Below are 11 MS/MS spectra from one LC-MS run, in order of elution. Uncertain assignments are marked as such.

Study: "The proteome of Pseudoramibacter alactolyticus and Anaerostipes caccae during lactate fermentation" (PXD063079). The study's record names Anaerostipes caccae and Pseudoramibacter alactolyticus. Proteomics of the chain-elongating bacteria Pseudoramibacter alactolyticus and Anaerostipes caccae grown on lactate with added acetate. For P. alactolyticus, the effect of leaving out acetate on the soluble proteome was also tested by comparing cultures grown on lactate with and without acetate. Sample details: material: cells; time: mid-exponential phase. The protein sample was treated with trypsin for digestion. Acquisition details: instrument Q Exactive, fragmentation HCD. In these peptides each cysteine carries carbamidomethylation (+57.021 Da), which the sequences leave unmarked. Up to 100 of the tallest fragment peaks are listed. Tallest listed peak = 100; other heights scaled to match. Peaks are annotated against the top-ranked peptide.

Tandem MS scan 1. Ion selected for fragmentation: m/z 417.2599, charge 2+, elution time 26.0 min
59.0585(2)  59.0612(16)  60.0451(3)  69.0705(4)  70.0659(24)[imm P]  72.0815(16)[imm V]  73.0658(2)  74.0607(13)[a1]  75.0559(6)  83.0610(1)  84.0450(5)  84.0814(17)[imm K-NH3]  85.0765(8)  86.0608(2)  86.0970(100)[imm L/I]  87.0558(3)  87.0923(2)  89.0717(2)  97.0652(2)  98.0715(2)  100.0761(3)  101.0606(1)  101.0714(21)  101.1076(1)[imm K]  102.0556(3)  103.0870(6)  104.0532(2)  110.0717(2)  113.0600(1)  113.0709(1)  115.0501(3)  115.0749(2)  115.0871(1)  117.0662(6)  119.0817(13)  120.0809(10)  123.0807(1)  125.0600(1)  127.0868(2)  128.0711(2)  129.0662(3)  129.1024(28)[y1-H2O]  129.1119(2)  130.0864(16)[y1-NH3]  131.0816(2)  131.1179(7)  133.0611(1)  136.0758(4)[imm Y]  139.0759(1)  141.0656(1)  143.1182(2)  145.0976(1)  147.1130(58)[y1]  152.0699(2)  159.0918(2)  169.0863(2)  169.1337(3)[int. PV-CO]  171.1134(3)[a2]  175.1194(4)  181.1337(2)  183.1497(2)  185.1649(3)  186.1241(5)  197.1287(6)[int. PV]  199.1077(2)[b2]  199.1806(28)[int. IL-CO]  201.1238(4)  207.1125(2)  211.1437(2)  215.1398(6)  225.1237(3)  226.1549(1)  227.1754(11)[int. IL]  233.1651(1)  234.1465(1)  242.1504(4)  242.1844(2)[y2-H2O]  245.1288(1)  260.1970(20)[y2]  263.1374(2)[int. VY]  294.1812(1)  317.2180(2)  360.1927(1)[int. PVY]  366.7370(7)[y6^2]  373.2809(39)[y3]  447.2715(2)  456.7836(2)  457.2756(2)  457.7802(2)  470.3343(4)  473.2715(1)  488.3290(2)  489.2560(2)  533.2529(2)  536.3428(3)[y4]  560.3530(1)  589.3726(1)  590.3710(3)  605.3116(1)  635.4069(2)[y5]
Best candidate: TPVYILK [0.95]
Molecular formula: C41H68N8O10
Calculated mass: 832.5058 Da

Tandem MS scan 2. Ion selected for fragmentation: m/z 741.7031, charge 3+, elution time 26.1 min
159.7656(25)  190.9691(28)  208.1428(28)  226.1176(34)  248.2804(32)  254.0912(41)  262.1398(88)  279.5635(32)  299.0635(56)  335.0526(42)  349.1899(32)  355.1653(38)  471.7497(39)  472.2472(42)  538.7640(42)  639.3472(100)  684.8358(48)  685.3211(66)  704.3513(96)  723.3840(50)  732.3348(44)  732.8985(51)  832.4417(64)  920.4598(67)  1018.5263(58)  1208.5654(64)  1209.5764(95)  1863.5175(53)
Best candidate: no peptide assigned

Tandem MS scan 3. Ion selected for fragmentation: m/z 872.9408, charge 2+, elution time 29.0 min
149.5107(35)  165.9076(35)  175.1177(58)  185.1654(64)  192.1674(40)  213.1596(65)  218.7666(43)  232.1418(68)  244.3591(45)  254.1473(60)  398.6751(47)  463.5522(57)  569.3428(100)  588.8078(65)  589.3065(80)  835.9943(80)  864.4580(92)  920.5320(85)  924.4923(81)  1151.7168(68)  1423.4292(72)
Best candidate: none found

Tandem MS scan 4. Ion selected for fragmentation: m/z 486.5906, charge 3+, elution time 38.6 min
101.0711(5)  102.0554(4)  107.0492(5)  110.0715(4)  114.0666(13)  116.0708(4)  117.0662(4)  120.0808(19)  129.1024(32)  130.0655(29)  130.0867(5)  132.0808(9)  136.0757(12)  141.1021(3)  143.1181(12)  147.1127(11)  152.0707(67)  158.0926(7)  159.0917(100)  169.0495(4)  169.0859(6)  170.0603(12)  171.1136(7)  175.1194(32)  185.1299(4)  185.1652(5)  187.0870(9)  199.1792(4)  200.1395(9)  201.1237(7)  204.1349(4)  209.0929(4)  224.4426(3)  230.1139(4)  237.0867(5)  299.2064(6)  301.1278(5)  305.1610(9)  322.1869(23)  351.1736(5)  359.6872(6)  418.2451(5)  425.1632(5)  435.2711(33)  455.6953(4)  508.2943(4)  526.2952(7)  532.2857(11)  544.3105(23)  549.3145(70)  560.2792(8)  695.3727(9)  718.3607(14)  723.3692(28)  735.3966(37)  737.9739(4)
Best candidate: none found

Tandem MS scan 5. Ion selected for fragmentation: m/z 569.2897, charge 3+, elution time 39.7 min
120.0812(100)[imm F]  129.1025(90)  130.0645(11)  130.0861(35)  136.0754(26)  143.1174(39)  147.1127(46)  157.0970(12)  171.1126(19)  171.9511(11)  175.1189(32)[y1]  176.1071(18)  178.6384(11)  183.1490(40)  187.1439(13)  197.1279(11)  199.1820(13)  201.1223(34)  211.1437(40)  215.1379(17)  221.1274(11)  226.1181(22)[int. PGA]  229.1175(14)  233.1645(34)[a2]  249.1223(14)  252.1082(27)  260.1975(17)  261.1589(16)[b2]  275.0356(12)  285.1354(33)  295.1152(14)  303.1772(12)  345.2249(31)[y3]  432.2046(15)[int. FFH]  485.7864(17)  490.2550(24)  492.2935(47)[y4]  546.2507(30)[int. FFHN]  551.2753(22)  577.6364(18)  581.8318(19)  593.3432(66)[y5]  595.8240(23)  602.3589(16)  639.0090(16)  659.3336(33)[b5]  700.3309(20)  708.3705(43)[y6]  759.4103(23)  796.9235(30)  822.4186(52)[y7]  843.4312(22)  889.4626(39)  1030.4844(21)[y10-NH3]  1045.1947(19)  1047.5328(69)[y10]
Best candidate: IFFHNPGANDTFGLR [0.99]
Molecular formula: C79H112N22O21
Calculated mass: 1704.8372 Da

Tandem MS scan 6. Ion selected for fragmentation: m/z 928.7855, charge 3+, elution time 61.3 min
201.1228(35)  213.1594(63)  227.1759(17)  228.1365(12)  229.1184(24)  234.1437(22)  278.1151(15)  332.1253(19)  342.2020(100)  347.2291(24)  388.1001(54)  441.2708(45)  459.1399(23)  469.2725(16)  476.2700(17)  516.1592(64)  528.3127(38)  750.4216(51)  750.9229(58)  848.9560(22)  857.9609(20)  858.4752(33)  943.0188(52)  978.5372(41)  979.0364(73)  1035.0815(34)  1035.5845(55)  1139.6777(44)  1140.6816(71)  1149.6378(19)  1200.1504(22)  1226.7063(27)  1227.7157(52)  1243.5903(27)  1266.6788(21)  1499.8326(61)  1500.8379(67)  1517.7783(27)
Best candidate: unidentified

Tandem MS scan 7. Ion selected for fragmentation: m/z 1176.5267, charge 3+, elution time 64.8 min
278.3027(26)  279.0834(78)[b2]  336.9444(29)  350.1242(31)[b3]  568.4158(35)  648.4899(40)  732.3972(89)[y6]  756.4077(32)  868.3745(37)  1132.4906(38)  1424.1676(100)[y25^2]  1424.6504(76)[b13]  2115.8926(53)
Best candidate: M[+15.9949]MADTDPAYVSLLFDTGHFTYCGADPLEM[+15.9949]VK [0.30]; MM[+15.9949]ADTDPAYVSLLFDTGHFTYCGADPLEM[+15.9949]VK [0.25]

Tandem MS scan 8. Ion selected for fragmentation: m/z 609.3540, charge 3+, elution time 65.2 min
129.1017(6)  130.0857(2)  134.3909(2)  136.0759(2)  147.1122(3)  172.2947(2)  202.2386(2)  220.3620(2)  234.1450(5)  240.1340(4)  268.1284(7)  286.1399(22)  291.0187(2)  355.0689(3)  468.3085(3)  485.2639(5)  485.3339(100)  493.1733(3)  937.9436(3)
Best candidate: no confident match

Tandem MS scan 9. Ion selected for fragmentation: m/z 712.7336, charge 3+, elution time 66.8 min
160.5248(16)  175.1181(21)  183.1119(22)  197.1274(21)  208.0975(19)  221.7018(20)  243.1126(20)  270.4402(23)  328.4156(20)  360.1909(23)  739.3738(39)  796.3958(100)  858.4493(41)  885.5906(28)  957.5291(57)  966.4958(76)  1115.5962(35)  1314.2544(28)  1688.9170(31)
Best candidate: none found

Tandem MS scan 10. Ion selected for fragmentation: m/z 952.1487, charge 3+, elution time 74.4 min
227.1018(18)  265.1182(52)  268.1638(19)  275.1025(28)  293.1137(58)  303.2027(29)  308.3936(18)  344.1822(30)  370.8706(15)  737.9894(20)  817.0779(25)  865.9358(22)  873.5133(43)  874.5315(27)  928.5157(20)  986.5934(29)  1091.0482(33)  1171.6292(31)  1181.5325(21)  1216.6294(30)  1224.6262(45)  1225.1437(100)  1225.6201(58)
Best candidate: no reliable match

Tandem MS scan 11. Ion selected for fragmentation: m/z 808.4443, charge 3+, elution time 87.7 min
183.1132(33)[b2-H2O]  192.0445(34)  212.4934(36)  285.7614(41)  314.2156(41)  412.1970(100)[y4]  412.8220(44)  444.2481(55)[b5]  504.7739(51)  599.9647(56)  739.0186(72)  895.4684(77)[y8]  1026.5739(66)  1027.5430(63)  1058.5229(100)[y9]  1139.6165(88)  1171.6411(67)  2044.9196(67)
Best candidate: ISGVSPADISVLLIYLEQLHQGA [0.60]